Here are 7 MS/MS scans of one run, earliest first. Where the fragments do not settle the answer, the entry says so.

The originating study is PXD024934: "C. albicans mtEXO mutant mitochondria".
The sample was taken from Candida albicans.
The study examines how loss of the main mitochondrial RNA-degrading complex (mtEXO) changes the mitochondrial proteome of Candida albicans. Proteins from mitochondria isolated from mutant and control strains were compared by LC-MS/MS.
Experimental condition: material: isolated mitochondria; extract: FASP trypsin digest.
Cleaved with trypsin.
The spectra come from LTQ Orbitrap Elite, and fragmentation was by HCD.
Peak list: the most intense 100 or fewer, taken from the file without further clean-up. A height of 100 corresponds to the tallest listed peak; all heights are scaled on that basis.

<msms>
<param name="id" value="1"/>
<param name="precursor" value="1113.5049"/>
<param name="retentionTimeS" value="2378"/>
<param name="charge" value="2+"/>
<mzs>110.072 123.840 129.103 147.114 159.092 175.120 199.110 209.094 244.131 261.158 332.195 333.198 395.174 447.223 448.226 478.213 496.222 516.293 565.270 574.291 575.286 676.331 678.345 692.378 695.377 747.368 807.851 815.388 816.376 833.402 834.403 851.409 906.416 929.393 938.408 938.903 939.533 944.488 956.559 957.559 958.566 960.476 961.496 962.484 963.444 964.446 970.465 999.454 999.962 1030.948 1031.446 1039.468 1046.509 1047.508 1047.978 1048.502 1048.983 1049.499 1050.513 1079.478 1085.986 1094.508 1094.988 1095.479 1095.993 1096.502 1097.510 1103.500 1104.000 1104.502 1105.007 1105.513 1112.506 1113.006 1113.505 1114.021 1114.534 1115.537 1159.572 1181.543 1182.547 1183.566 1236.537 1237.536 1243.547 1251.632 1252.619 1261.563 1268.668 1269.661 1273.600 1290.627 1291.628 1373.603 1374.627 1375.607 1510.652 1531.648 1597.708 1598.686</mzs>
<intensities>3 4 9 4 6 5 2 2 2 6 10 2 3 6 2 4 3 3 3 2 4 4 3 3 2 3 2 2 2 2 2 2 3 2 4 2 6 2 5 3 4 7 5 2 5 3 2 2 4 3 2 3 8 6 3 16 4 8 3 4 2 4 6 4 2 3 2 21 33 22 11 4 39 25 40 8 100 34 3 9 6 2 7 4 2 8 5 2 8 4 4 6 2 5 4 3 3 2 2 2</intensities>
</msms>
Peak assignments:
* 110.07 = imm H
* 129.10 = y1-H2O
* 147.11 = y1
* 159.09 = imm W
* 199.11 = a2
* 209.09 = b2-H2O
* 244.13 = y2-NH3
* 261.16 = y2
* 332.20 = y3
* 333.20 = y3+i
* 395.17 = b3-H2O
* 447.22 = y4
* 448.23 = y4+i
* 496.22 = b4-H2O
* 575.29 = y5
* 676.33 = y6
* 747.37 = y7
* 833.40 = b7-H2O
* 834.40 = b7-H2O+i
* 851.41 = b7
* 906.42 = y17^2
* 938.41 = b17-NH3^2
* 938.90 = b17-NH3^2+i
* 963.44 = y9
* 964.45 = y9+i
* 970.47 = b8-H2O
* 999.45 = y18^2
* 999.96 = y18^2+i
* 1030.95 = b19-NH3^2
* 1031.45 = b19-NH3^2+i
* 1039.47 = y19-NH3^2
* 1047.98 = y19^2
* 1103.50 = prec-H2O^2
* 1104.00 = prec-NH3^2
* 1104.50 = prec-NH3^2+i
* 1105.01 = prec-NH3^2+2i
* 1105.51 = prec-NH3^2+3i
* 1112.51 = prec^2
* 1113.01 = prec^2+i
* 1113.51 = prec^2+2i
* 1236.54 = y12
* 1237.54 = y12+i
* 1243.55 = b11-H2O
* 1261.56 = b11
* 1373.60 = y13
* 1510.65 = y14
* 1597.71 = y15
Best match: EPWTLSHHGTDSEATQDANK picked at isotope +2 (high, 99%)
Chemical formula: C93H138N28O36
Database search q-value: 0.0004
Order not fixed by the main ion series: T4-L5, G9-D11, S12-E13

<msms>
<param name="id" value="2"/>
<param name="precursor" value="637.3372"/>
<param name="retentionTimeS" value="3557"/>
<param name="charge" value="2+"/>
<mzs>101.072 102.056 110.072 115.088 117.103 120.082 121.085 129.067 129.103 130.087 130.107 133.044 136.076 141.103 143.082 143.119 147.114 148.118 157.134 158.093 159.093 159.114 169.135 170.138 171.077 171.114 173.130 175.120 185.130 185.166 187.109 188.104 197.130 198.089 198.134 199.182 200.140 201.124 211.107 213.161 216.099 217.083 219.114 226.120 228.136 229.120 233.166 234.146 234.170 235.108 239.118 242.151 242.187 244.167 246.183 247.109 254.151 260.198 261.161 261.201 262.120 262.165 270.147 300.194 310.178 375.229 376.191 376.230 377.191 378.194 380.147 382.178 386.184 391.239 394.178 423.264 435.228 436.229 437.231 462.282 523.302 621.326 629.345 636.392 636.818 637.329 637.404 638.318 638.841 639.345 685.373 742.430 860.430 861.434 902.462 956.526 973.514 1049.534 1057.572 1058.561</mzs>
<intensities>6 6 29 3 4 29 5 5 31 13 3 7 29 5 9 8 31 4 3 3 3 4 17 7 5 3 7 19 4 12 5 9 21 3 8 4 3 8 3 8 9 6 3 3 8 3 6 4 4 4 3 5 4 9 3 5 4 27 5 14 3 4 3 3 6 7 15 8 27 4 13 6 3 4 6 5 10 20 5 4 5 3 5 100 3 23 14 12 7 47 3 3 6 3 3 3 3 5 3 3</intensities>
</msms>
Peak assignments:
* 110.07 = imm H
* 120.08 = imm F
* 121.09 = imm F+i
* 129.10 = y1-H2O
* 130.09 = y1-NH3
* 130.11 = y1-H2O+i
* 147.11 = y1
* 148.12 = y1+i
* 188.10 = a2
* 198.09 = b2-H2O
* 216.10 = b2
* 244.17 = y2
* 386.18 = int THF
* 391.24 = y3
* 629.35 = y5
* 742.43 = y6
* 956.53 = y8
* 1057.57 = y9
Best match: NTTDVITHFPK picked at isotope +1 (fairly high, 85%)
Chemical formula: C57H89N15O18
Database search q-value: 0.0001
Order not fixed by the main ion series: N1-T2, D4-V5, T7-H8

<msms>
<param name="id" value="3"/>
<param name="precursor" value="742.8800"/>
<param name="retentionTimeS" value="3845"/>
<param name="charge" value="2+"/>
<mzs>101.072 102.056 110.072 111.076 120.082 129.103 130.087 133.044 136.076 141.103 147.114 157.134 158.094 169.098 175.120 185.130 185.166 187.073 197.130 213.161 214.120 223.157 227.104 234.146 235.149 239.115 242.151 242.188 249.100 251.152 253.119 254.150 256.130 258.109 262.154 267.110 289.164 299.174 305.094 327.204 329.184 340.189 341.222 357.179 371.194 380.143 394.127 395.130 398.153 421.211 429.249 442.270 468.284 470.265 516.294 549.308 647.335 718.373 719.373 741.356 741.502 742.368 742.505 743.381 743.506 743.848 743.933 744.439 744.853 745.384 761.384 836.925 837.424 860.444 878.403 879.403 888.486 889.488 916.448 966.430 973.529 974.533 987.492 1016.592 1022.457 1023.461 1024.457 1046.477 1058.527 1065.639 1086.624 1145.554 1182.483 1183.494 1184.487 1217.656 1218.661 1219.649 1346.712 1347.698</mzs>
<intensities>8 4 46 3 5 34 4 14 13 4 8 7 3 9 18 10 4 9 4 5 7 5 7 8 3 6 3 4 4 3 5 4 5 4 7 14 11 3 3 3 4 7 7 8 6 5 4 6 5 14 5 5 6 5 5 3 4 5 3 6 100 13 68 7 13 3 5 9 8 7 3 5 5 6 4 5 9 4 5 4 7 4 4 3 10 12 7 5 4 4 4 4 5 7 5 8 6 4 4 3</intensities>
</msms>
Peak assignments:
* 101.07 = imm Q
* 102.06 = imm E
* 110.07 = imm H
* 111.08 = imm H+i
* 133.04 = imm C(cam)
* 158.09 = y1-NH3
* 175.12 = y1
* 239.12 = a2
* 249.10 = b2-H2O
* 267.11 = b2
* 299.17 = int NAI
* 380.14 = b3-H2O
* 398.15 = b3
* 470.27 = y4-NH3
* 761.38 = y6
* 860.44 = y7
* 973.53 = y8
* 974.53 = y8+i
* 1086.62 = y9
* 1217.66 = y10
* 1218.66 = y10+i
* 1346.71 = y11
Best match: HEMILVC[Carbamidomethyl]NAIQR picked at isotope +1 (high, 99%)
Chemical formula: C62H106N20O18S2
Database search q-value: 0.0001
Order not fixed by the main ion series: C7-Q11

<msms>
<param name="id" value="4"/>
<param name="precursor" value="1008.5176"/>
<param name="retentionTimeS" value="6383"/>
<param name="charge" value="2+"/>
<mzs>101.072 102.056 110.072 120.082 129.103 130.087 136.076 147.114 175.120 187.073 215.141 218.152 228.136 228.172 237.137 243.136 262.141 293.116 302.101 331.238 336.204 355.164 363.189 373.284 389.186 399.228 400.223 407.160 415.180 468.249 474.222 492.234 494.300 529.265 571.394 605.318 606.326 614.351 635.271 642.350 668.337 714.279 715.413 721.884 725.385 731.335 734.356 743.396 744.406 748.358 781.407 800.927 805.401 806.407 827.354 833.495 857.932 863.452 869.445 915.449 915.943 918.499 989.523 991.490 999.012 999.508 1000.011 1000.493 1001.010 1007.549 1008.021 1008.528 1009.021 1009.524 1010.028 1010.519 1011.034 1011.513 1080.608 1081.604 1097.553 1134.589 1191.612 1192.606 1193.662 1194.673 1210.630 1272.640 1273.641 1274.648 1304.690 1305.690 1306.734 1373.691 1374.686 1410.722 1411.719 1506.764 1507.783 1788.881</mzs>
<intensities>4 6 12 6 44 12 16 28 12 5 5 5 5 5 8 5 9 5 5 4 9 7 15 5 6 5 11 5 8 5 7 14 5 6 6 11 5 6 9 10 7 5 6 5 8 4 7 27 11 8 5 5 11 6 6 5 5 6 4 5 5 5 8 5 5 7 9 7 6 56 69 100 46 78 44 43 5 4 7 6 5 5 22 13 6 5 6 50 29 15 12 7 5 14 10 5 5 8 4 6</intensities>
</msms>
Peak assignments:
* 102.06 = imm E
* 129.10 = y1-H2O
* 130.09 = y1-NH3
* 147.11 = y1
* 228.17 = b2
* 262.14 = y2
* 302.10 = int GDE
* 355.16 = int PGEA
* 363.19 = y3
* 400.22 = b4
* 468.25 = int PGEAI
* 474.22 = y4-H2O
* 492.23 = y4
* 529.27 = b5
* 605.32 = y5
* 606.33 = y5+i
* 614.35 = a6
* 642.35 = b6
* 725.39 = b7-H2O
* 734.36 = y6
* 743.40 = b7
* 744.41 = b7+i
* 805.40 = y7
* 806.41 = y7+i
* 989.52 = y9
* 999.01 = prec-H2O^2
* 999.51 = prec-NH3^2
* 1000.01 = prec-NH3^2+i
* 1008.02 = prec^2
* 1008.53 = prec^2+i
* 1009.02 = prec^2+2i
* 1009.52 = prec^2+3i
* 1097.55 = b11
* 1210.63 = b12
* 1272.64 = y12
* 1273.64 = y12+i
* 1274.65 = y12+2i
* 1373.69 = y13
* 1374.69 = y13+i
* 1410.72 = b14
* 1411.72 = b14+i
Best match: KVGDELTPGEAIAEIETDK picked at isotope +1 (high, 99%)
Chemical formula: C86H143N21O34
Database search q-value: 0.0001
Order not fixed by the main ion series: K1-V2, G3-D4, P8-E10

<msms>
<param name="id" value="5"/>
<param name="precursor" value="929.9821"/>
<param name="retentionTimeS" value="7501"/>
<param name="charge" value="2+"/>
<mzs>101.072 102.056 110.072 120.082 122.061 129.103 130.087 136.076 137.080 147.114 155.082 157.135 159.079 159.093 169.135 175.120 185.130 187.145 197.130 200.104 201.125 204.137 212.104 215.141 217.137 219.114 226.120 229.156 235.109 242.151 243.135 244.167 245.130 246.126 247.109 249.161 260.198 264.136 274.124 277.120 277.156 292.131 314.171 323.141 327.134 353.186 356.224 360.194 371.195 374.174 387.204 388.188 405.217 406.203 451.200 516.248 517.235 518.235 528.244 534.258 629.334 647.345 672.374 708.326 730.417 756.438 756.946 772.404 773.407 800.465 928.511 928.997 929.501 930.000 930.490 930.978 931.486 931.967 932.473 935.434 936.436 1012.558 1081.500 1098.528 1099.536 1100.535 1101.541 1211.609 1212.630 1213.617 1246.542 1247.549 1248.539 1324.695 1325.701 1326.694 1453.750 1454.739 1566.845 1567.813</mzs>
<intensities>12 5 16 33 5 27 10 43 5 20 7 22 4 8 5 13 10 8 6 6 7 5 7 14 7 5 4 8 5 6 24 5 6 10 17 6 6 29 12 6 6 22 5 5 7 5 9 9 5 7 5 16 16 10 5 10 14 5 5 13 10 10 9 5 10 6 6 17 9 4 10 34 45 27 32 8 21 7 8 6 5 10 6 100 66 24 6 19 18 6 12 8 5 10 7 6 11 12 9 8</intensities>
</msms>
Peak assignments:
* 101.07 = a1
* 102.06 = imm E
* 136.08 = imm Y
* 137.08 = imm Y+i
* 175.12 = y1
* 264.14 = a2
* 274.12 = b2-H2O
* 292.13 = b2
* 327.13 = int PND
* 356.22 = int IEL
* 387.20 = b3-H2O
* 388.19 = b3-NH3
* 405.22 = b3
* 406.20 = int YIE
* 516.25 = b4-H2O
* 517.24 = b4-NH3
* 518.24 = b4-NH3+i
* 534.26 = b4
* 629.33 = b5-H2O
* 647.35 = b5
* 772.40 = y6
* 773.41 = y6+i
* 1081.50 = y9-NH3
* 1098.53 = y9
* 1099.54 = y9+i
* 1100.54 = y9+2i
* 1101.54 = y9+3i
* 1211.61 = y10
* 1324.70 = y11
* 1325.70 = y11+i
* 1326.69 = y11+2i
* 1453.75 = y12
* 1566.85 = y13
Best match: QYIELIPNDYLYASR picked at isotope +1 (high, 99%)
Chemical formula: C86H128N20O26
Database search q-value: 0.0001
Order not fixed by the main ion series: Q1-Y2, P7-D9, Y10-S14

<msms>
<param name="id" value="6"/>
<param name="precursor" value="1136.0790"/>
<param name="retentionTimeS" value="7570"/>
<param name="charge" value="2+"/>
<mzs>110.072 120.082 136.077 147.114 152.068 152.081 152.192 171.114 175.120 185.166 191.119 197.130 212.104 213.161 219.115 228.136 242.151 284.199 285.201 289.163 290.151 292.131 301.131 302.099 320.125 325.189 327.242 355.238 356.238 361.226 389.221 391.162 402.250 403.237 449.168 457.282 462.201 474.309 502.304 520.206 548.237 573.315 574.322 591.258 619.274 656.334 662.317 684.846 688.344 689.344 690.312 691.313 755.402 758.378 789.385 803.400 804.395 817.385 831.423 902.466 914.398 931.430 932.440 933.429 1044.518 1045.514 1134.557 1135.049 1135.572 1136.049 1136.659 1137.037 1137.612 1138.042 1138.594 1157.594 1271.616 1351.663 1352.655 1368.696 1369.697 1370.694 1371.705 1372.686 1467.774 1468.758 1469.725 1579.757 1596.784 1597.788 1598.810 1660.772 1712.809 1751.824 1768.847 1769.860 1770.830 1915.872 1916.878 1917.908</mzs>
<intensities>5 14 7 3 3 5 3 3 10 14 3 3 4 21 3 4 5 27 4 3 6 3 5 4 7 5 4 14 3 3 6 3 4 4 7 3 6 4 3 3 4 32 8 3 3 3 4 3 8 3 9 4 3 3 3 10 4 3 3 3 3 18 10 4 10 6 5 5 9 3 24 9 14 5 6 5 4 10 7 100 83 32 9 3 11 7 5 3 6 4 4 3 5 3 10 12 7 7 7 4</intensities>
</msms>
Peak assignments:
* 120.08 = imm F
* 171.11 = int VA
* 175.12 = y1
* 185.17 = a2
* 191.12 = int AF-CO
* 197.13 = int VP
* 212.10 = int PN
* 213.16 = b2
* 219.12 = int AF
* 228.14 = int NL
* 242.15 = int VAA
* 284.20 = b3
* 285.20 = b3+i
* 289.16 = y2
* 290.15 = int AAF
* 302.10 = int GDE
* 320.13 = int FGD
* 325.19 = int PNL
* 327.24 = a4
* 355.24 = b4
* 356.24 = b4+i
* 389.22 = int VAAF
* 391.16 = int AFGD
* 402.25 = y3
* 449.17 = int FGDE
* 474.31 = a5
* 502.30 = b5
* 573.32 = y5
* 574.32 = y5+i
* 656.33 = b7-H2O
* 684.85 = y12^2
* 688.34 = y6
* 689.34 = y6+i
* 803.40 = b8
* 817.39 = y7
* 902.47 = b9
* 914.40 = y8-NH3
* 931.43 = y8
* 932.44 = y8+i
* 1044.52 = y9
* 1045.51 = y9+i
* 1157.59 = y10
* 1271.62 = y11
* 1351.66 = y12-NH3
* 1352.66 = y12-NH3+i
* 1368.70 = y12
* 1369.70 = y12+i
* 1370.69 = y12+2i
* 1371.71 = y12+3i
* 1467.77 = y13
* 1579.76 = y14-NH3
* 1596.78 = y14
* 1597.79 = y14+i
* 1751.82 = y16-NH3
* 1768.85 = y16
* 1769.86 = y16+i
Best match: IVAAFGDEVPNLINEDGNLNR picked at isotope +1 (high, 99%)
Chemical formula: C98H156N28O34
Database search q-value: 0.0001
Order not fixed by the main ion series: I1-V2, G6-D7, G17-N18

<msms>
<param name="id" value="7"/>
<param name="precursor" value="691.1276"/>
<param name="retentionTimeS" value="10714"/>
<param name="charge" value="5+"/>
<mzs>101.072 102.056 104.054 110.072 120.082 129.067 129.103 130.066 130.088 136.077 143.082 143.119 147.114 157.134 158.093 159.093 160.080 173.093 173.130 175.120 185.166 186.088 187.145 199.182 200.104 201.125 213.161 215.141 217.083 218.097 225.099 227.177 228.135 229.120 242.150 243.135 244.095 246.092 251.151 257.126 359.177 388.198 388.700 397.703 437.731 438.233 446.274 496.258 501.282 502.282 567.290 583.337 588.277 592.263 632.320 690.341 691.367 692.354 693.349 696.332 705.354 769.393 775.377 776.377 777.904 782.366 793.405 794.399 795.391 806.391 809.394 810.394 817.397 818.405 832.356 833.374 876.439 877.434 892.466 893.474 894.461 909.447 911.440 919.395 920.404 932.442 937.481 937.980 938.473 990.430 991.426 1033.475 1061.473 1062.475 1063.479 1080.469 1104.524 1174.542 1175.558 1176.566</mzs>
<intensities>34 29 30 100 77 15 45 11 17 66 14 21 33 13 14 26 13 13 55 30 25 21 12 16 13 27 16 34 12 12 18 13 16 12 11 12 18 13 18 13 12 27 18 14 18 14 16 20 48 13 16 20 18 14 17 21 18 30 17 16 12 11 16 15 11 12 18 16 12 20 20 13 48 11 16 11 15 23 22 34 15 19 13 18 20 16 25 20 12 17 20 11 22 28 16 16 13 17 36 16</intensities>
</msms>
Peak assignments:
* 101.07 = imm Q
* 104.05 = imm M
* 110.07 = imm H
* 120.08 = imm F
* 129.10 = y1-H2O
* 130.09 = y1-NH3
* 136.08 = imm Y
* 147.11 = y1
* 159.09 = imm W
* 225.10 = b2
* 228.14 = int GGI
* 242.15 = int VAA
* 257.13 = int AQG
* 496.26 = b5
* 567.29 = b6
* 809.39 = b9
* 810.39 = b9+i
* 909.45 = y7
* 920.40 = y14-NH3^2
Best match: SHTVAAQGGINAALGNMHADDWHWHFYDTVK picked at isotope +2 (very low, 25%); else SHTVAAQGGINAALGN[Deamidated]MHADDWHWHFYDTVK picked at isotope +1 (very low, 10%)
The 1 Da shift has two readings: isotope or deamidation.